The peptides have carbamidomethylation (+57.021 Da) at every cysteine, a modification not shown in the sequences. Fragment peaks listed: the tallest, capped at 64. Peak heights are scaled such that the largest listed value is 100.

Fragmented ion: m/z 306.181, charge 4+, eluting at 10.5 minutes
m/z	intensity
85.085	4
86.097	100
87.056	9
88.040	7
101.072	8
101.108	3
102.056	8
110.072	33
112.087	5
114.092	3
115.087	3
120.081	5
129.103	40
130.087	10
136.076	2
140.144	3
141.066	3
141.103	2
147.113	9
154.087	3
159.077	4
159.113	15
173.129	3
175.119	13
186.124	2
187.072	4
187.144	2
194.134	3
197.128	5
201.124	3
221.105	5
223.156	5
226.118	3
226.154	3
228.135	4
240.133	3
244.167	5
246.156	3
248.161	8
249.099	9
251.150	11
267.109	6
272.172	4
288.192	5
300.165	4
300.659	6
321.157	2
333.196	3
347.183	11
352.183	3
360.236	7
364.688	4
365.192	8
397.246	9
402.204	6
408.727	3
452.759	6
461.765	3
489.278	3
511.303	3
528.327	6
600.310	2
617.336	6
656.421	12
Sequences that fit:
1) LSVEHKQRPK (99%)
Molecular formula: C53H92N18O15 | Bonds covered: 7 of 9 | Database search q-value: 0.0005 | Precursor neutral mass: 1220.695 Da | Order taken from the database: L1-S2, Q7-R8
Fragment matches: [(86.097, "imm. L/I"), (129.103, "y1-18"), (110.072, "imm. H"), (656.421, "y5"), (130.087, "y1-17"), (397.246, "y6^2"), (147.113, "y1"), (249.099, "int(EH-18)"), (102.056, "imm. E"), (101.072, "imm. Q"), (267.109, "int(EH)"), (452.759, "y7-18^2"), (528.327, "y4"), (112.087, "imm. R-17"), (244.167, "y2"), (173.129, "a2"), (201.124, "b2"), (226.154, "y2-18"), (511.303, "y8^2"), (101.108, "imm. K"), (461.765, "y7^2")]

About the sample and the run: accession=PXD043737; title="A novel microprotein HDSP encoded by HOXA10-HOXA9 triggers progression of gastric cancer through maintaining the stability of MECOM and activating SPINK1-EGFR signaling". Taxonomy: Homo sapiens. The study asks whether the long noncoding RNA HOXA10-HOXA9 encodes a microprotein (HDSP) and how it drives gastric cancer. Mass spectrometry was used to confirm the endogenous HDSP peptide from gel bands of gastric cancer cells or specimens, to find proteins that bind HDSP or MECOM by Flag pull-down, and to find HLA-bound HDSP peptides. Digestion protease: trypsin. MS instrument: Q Exactive HF | fragmentation: HCD.